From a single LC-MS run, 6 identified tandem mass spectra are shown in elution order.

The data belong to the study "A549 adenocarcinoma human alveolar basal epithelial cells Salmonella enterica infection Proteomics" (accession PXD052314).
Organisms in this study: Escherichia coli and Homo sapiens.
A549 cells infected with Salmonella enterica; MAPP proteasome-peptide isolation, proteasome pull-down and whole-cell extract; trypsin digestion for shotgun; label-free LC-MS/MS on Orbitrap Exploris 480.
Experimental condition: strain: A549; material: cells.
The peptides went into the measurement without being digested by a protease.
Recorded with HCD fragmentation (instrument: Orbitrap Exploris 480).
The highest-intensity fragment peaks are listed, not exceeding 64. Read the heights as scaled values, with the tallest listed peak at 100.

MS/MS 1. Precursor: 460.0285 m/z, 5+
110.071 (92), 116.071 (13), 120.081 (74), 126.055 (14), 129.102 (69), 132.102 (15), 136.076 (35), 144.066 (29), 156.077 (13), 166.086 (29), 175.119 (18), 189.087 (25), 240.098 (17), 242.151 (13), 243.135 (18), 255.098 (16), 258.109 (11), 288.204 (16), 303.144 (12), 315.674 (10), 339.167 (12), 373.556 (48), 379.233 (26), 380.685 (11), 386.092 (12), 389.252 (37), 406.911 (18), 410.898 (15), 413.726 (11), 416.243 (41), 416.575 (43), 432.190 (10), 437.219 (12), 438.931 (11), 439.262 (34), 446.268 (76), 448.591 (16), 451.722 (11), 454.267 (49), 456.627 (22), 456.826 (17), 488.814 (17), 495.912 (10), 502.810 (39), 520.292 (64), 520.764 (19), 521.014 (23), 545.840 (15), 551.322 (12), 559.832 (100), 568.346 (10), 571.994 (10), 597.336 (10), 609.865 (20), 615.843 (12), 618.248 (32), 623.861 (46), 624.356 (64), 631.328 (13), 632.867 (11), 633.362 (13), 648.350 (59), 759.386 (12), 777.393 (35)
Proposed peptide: DTHKSEIAHRFKDLGEEHF - good, 90%
PTMs: none
Bonds covered: 5 of 18
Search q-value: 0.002
Observed mass: 2295.106 Da
What each peak is:
110.071 92 imm H
116.071 13 ?
120.081 74 imm F
126.055 14 ?
129.102 69 ?
132.102 15 ?
136.076 35 ?
144.066 29 ?
156.077 13 ?
166.086 29 y1
175.119 18 ?
189.087 25 a2
240.098 17 ?
242.151 13 ?
243.135 18 ?
255.098 16 ?
258.109 11 ?
288.204 16 ?
303.144 12 y2
315.674 10 ?
339.167 12 ?
373.556 48 ?
379.233 26 ?
380.685 11 ?
386.092 12 ?
389.252 37 ?
406.911 18 ?
410.898 15 ?
413.726 11 ?
416.243 41 ?
416.575 43 ?
432.190 10 y3
437.219 12 ?
438.931 11 ?
439.262 34 ?
446.268 76 ?
448.591 16 ?
451.722 11 ?
454.267 49 ?
456.627 22 precursor-NH3^5
456.826 17 precursor-NH3^5+i
488.814 17 ?
495.912 10 y12^3
502.810 39 ?
520.292 64 ?
520.764 19 ?
521.014 23 ?
545.840 15 ?
551.322 12 ?
559.832 100 ?
568.346 10 ?
571.994 10 ?
597.336 10 ?
609.865 20 ?
615.843 12 ?
618.248 32 y5
623.861 46 ?
624.356 64 ?
631.328 13 ?
632.867 11 ?
633.362 13 ?
648.350 59 ?
759.386 12 ?
777.393 35 ?

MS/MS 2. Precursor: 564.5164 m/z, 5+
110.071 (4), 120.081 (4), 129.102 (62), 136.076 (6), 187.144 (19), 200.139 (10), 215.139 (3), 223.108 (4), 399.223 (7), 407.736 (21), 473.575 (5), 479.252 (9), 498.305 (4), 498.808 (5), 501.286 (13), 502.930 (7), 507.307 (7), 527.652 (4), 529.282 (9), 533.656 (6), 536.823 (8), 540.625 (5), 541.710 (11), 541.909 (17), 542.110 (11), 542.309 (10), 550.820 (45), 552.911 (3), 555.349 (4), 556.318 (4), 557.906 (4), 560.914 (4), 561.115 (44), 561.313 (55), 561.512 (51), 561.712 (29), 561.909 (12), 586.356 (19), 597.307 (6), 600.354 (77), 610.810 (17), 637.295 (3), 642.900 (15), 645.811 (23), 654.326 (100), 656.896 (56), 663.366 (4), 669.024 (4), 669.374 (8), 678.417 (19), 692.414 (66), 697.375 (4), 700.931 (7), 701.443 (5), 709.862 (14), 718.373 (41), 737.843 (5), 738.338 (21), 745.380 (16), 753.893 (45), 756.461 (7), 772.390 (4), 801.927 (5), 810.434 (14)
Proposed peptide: RYQLQRGVVVLAKSYNEQRIRQN - good, 90%
PTMs: none
Bonds covered: 10 of 22
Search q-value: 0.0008
Observed mass: 2817.546 Da
What each peak is:
110.071 4 ?
120.081 4 ?
129.102 62 ?
136.076 6 imm Y
187.144 19 ?
200.139 10 int(AK)
215.139 3 ?
223.108 4 ?
399.223 7 y6-NH3^2
407.736 21 y6^2
473.575 5 ?
479.252 9 y11^3
498.305 4 ?
498.808 5 ?
501.286 13 b8^2
502.930 7 y12^3
507.307 7 ?
527.652 4 ?
529.282 9 y8^2
533.656 6 b14^3
536.823 8 ?
540.625 5 y13^3
541.710 11 ?
541.909 17 ?
542.110 11 ?
542.309 10 b9-NH3^2
550.820 45 b9^2
552.911 3 ?
555.349 4 ?
556.318 4 ?
557.906 4 ?
560.914 4 precursor-H2O^5
561.115 44 precursor-NH3^5
561.313 55 b4
561.512 51 ?
561.712 29 ?
561.909 12 ?
586.356 19 ?
597.307 6 ?
600.354 77 b10^2
610.810 17 y9^2
637.295 3 ?
642.900 15 ?
645.811 23 y10-NH3^2
654.326 100 y10^2
656.896 56 b11^2
663.366 4 ?
669.024 4 ?
669.374 8 y5-NH3
678.417 19 ?
692.414 66 b12^2
697.375 4 ?
700.931 7 ?
701.443 5 ?
709.862 14 y11-NH3^2
718.373 41 y11^2
737.843 5 ?
738.338 21 ?
745.380 16 y12-NH3^2
753.893 45 y12^2
756.461 7 b13^2
772.390 4 ?
801.927 5 y13-NH3^2
810.434 14 y13^2

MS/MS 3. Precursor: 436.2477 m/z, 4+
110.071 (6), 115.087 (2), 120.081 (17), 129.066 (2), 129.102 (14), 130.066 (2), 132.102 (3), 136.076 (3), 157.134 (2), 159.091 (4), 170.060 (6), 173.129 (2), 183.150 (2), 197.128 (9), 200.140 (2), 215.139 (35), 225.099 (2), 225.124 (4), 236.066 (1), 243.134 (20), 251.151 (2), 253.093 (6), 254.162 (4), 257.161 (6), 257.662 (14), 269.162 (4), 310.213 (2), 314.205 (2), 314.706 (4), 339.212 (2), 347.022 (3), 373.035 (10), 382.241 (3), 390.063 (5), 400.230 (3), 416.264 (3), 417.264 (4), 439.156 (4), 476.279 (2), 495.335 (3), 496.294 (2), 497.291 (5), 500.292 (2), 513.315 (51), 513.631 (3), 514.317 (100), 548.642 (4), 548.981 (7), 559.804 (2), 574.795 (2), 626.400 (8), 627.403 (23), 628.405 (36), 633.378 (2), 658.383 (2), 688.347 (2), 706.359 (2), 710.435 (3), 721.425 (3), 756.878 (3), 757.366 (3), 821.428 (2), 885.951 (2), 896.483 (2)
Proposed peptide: DHGEPIGRGTKVILHL - good, 90%
PTMs: none
Bonds covered: 7 of 15
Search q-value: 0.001
Observed mass: 1740.962 Da
What each peak is:
110.071 6 imm H
115.087 2 ?
120.081 17 ?
129.066 2 ?
129.102 14 ?
130.066 2 ?
132.102 3 y1
136.076 3 ?
157.134 2 ?
159.091 4 ?
170.060 6 ?
173.129 2 ?
183.150 2 ?
197.128 9 ?
200.140 2 ?
215.139 35 ?
225.099 2 a2
225.124 4 ?
236.066 1 ?
243.134 20 ?
251.151 2 y2-H2O
253.093 6 b2
254.162 4 ?
257.161 6 ?
257.662 14 ?
269.162 4 y2
310.213 2 ?
314.205 2 ?
314.706 4 ?
339.212 2 ?
347.022 3 ?
373.035 10 ?
382.241 3 y3
390.063 5 ?
400.230 3 ?
416.264 3 ?
417.264 4 ?
439.156 4 b4
476.279 2 ?
495.335 3 y4
496.294 2 ?
497.291 5 y14^3
500.292 2 ?
513.315 51 ?
513.631 3 ?
514.317 100 ?
548.642 4 ?
548.981 7 ?
559.804 2 ?
574.795 2 b11^2
626.400 8 ?
627.403 23 ?
628.405 36 ?
633.378 2 ?
658.383 2 ?
688.347 2 ?
706.359 2 ?
710.435 3 ?
721.425 3 ?
756.878 3 ?
757.366 3 ?
821.428 2 ?
885.951 2 ?
896.483 2 ?

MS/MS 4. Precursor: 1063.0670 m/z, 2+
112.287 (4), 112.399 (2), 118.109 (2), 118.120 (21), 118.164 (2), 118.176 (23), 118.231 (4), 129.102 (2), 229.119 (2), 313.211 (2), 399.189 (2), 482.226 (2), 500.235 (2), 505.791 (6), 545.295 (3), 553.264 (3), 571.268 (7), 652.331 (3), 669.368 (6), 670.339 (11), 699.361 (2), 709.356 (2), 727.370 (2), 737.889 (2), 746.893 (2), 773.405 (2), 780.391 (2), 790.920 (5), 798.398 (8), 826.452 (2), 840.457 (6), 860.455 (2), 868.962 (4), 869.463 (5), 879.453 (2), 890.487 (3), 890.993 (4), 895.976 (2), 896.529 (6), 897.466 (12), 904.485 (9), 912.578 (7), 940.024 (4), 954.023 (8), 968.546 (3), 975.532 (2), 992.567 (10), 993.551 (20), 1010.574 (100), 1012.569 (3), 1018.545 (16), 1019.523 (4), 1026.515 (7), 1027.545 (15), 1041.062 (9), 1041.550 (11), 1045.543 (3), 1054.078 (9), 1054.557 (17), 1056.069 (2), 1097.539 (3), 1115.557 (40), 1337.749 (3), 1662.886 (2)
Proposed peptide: RRLAPITSDPTEATAVGAVEA - good, 90%
PTMs: none
Bonds covered: 9 of 20
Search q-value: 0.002
Observed mass: 2124.119 Da
What each peak is:
112.287 4 ?
112.399 2 ?
118.109 2 ?
118.120 21 ?
118.164 2 ?
118.176 23 ?
118.231 4 ?
129.102 2 ?
229.119 2 int(VE)
313.211 2 b2
399.189 2 int(PTEA)
482.226 2 ?
500.235 2 int(PTEAT)
505.791 6 ?
545.295 3 y6
553.264 3 ?
571.268 7 int(PTEATA)
652.331 3 ?
669.368 6 b12^2
670.339 11 ?
699.361 2 y8-H2O
709.356 2 ?
727.370 2 ?
737.889 2 ?
746.893 2 b14-NH3^2
773.405 2 ?
780.391 2 ?
790.920 5 b15^2
798.398 8 ?
826.452 2 ?
840.457 6 b16^2
860.455 2 b17-NH3^2
868.962 4 b17^2
869.463 5 b17^2+i
879.453 2 ?
890.487 3 ?
890.993 4 ?
895.976 2 b18-NH3^2
896.529 6 ?
897.466 12 ?
904.485 9 b18^2
912.578 7 ?
940.024 4 ?
954.023 8 b19^2
968.546 3 ?
975.532 2 ?
992.567 10 b9-H2O
993.551 20 b9-NH3
1010.574 100 b9
1012.569 3 ?
1018.545 16 b20^2
1019.523 4 ?
1026.515 7 ?
1027.545 15 ?
1041.062 9 ?
1041.550 11 ?
1045.543 3 ?
1054.078 9 ?
1054.557 17 precursor-NH3^2
1056.069 2 ?
1097.539 3 y12-H2O
1115.557 40 y12
1337.749 3 ?
1662.886 2 b16-NH3

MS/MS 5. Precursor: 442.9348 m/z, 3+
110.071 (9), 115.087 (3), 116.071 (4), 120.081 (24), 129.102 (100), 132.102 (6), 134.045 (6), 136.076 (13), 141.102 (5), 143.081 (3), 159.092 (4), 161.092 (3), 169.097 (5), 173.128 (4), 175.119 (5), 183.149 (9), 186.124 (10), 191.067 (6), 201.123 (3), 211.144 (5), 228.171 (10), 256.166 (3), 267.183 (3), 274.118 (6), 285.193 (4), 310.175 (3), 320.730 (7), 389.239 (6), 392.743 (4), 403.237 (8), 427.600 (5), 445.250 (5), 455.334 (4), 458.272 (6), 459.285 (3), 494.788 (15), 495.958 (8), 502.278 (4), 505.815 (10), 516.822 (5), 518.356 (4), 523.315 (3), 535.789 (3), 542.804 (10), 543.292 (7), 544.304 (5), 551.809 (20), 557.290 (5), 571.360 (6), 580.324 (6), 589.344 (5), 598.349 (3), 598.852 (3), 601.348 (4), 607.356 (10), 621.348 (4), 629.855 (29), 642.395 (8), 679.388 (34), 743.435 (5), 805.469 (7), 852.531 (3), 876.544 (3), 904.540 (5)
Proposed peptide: STIRLPHVKYI - good, 90%
PTMs: none
Bonds covered: 6 of 10
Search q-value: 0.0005
Observed mass: 1325.783 Da
What each peak is:
110.071 9 imm H
115.087 3 ?
116.071 4 ?
120.081 24 ?
129.102 100 ?
132.102 6 y1
134.045 6 ?
136.076 13 imm Y
141.102 5 ?
143.081 3 ?
159.092 4 ?
161.092 3 a2
169.097 5 ?
173.128 4 ?
175.119 5 ?
183.149 9 ?
186.124 10 ?
191.067 6 ?
201.123 3 ?
211.144 5 ?
228.171 10 ?
256.166 3 ?
267.183 3 ?
274.118 6 ?
285.193 4 ?
310.175 3 ?
320.730 7 ?
389.239 6 ?
392.743 4 ?
403.237 8 b7^2
427.600 5 ?
445.250 5 ?
455.334 4 ?
458.272 6 b4
459.285 3 ?
494.788 15 ?
495.958 8 ?
502.278 4 ?
505.815 10 ?
516.822 5 b9^2
518.356 4 ?
523.315 3 ?
535.789 3 ?
542.804 10 ?
543.292 7 ?
544.304 5 ?
551.809 20 ?
557.290 5 ?
571.360 6 b5
580.324 6 ?
589.344 5 b10-H2O^2
598.349 3 b10^2
598.852 3 b10^2+i
601.348 4 ?
607.356 10 ?
621.348 4 ?
629.855 29 ?
642.395 8 ?
679.388 34 ?
743.435 5 ?
805.469 7 b7
852.531 3 ?
876.544 3 a8
904.540 5 b8

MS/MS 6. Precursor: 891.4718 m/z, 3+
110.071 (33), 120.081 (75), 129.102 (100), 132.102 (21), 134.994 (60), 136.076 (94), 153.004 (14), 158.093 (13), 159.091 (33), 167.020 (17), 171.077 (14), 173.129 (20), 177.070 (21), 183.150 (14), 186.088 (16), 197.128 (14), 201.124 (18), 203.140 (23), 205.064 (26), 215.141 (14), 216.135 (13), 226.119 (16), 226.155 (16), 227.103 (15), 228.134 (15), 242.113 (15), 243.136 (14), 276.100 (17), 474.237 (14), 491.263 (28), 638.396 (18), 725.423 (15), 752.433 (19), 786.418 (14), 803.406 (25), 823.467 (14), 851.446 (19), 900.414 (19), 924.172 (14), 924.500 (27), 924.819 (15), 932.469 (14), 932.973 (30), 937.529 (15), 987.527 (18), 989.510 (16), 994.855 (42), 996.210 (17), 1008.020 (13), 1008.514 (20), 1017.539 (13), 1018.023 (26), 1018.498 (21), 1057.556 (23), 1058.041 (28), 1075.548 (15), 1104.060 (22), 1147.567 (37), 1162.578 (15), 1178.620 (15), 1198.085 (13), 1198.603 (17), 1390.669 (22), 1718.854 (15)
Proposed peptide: SKFQPQSPDFLDITNPKAVLENAL - good, 90%
PTMs: none
Bonds covered: 10 of 23
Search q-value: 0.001
Observed mass: 2671.394 Da
What each peak is:
110.071 33 ?
120.081 75 imm F
129.102 100 ?
132.102 21 y1
134.994 60 ?
136.076 94 ?
153.004 14 ?
158.093 13 ?
159.091 33 ?
167.020 17 ?
171.077 14 ?
173.129 20 ?
177.070 21 ?
183.150 14 ?
186.088 16 ?
197.128 14 ?
201.124 18 ?
203.140 23 y2
205.064 26 ?
215.141 14 ?
216.135 13 b2
226.119 16 ?
226.155 16 ?
227.103 15 ?
228.134 15 ?
242.113 15 ?
243.136 14 ?
276.100 17 ?
474.237 14 b4-NH3
491.263 28 b4
638.396 18 ?
725.423 15 ?
752.433 19 ?
786.418 14 ?
803.406 25 b7
823.467 14 ?
851.446 19 ?
900.414 19 ?
924.172 14 ?
924.500 27 ?
924.819 15 ?
932.469 14 ?
932.973 30 ?
937.529 15 ?
987.527 18 ?
989.510 16 ?
994.855 42 ?
996.210 17 ?
1008.020 13 b18^2
1008.514 20 b18^2+i
1017.539 13 ?
1018.023 26 ?
1018.498 21 ?
1057.556 23 b19^2
1058.041 28 ?
1075.548 15 ?
1104.060 22 ?
1147.567 37 ?
1162.578 15 ?
1178.620 15 b21^2
1198.085 13 ?
1198.603 17 ?
1390.669 22 b12
1718.854 15 b15